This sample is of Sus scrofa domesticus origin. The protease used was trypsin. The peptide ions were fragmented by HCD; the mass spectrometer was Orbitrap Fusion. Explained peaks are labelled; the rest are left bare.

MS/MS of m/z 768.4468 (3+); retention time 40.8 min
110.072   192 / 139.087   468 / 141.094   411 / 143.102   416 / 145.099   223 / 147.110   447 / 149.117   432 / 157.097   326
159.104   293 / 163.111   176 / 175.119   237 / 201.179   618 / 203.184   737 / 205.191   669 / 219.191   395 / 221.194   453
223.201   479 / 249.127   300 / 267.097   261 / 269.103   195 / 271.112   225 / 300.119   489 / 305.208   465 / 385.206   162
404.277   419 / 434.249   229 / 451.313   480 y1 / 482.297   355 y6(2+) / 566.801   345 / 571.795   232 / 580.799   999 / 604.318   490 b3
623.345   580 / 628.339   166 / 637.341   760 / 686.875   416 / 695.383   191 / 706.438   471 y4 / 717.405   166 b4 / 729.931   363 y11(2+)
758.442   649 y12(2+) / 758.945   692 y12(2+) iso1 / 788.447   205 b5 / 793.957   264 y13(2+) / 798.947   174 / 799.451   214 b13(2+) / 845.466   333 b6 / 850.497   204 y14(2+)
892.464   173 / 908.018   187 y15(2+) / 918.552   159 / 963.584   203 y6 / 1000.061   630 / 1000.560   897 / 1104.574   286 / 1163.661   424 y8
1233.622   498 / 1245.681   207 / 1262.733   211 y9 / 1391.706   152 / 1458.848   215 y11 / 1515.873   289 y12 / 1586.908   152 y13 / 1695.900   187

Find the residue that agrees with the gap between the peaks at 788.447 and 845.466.
Difference 57.019, in line with glycine (G) (residue mass 57.021).

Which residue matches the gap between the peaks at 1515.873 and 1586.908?
The gap is 71.035, which matches alanine (A), residue mass 71.037.

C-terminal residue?
K, lysine.

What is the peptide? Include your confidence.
{"(+304.21)-PSDLAGPVVAETRPGTK(+304.21)": "99%"}

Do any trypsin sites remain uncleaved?
None were missed.

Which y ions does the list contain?
y1, y4, y6, y8, y9, y11, y12, y13, y14 and y15.

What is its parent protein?
Myomesin-1 (MYOM1, A0A480KXA1), residues 1094 to 1110; number of other genes with the same peptide: 4.

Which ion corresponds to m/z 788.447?
mz=788.447; ion=b5; description=the first 5 residues (PSDLA), charge 1+